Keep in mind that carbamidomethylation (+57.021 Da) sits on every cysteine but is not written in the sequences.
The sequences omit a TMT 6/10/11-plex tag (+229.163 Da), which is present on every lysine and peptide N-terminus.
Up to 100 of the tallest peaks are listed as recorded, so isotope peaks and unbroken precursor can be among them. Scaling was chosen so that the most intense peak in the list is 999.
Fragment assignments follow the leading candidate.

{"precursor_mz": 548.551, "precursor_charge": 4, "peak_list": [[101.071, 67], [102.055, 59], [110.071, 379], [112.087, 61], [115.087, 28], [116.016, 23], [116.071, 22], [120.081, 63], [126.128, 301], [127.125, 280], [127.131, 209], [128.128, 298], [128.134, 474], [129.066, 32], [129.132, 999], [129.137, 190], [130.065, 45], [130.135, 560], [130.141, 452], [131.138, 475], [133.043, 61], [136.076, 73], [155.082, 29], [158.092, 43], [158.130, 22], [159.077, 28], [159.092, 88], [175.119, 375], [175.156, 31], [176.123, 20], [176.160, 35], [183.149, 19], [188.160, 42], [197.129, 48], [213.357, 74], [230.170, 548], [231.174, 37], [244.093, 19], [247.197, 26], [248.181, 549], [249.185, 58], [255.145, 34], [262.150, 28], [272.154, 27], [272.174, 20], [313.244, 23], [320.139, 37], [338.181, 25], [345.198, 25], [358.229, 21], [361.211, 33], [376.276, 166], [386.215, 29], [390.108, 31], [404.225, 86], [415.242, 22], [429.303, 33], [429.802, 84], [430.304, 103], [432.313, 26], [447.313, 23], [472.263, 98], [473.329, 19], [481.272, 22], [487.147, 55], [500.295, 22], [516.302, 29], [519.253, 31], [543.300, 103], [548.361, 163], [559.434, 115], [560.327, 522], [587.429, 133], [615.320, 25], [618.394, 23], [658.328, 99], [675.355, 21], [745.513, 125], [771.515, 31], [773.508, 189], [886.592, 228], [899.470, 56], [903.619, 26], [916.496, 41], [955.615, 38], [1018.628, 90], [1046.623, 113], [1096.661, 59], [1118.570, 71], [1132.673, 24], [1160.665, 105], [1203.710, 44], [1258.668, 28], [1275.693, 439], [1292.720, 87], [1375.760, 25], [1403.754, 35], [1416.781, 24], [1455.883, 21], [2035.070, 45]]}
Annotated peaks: 129.132 = reporter ion | 130.135 = reporter ion | 230.170 = tag ion | 560.327 = y5 | 131.138 = reporter ion | 128.134 = reporter ion | 130.141 = reporter ion | 1275.693 = b6 | 175.119 = y1 | 126.128 = reporter ion | 128.128 = reporter ion | 127.125 = reporter ion | 886.592 = b3 | 127.131 = reporter ion | 129.137 = reporter ion | 773.508 = b2 | 587.429 = b1 | 745.513 = a2 | 559.434 = a1 | 1046.623 = b4 | 1160.665 = b5 | 543.300 = y5-17 | 658.328 = y6-17 | 472.263 = y4-17 | 1018.628 = a4 | 159.092 = immonium W | 101.071 = immonium Q | 133.043 = immonium C(cam) | 112.087 = immonium R-17 | 899.470 = y8-17 | 158.092 = y1-17 | 916.496 = y8 | 231.174 = tag ion isotope | 1403.754 = b7 | 129.066 = internal AG | 390.108 = internal CND | 386.215 = internal AGTR | 159.077 = internal GT | 1258.668 = b6-17 | 272.154 = y5-17^2 | 338.181 = y6^2 | 1375.760 = a7 | 1132.673 = a5 | 415.242 = y3-17 | 675.355 = y6 | 176.123 = y1 isotope | 244.093 = internal DQ
ID: KWLCNDQIDAGTRR
Probability correct: 99%
Modified residues: only the fixed ones
Backbone bonds with an ion: 10 of 13
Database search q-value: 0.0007
Species: Homo sapiens
Measured neutral mass: 2190.175 Da
Order taken from the database: A10-R13

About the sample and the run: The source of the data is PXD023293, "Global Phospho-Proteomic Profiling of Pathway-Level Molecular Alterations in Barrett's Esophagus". Sample species: Homo sapiens. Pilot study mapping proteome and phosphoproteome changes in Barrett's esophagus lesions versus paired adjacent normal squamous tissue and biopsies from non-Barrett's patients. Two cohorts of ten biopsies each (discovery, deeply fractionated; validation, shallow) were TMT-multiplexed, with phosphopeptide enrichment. Recorded for this sample: material: esophageal biopsy; multiplexed: Barrett's esophagus, paired adjacent normal and non-Barrett's control biopsies. The sample was digested using trypsin. The peptides were measured on Q Exactive HF-X. Processing: isotope clusters collapsed and converted to charge 1; other peaks left as measured.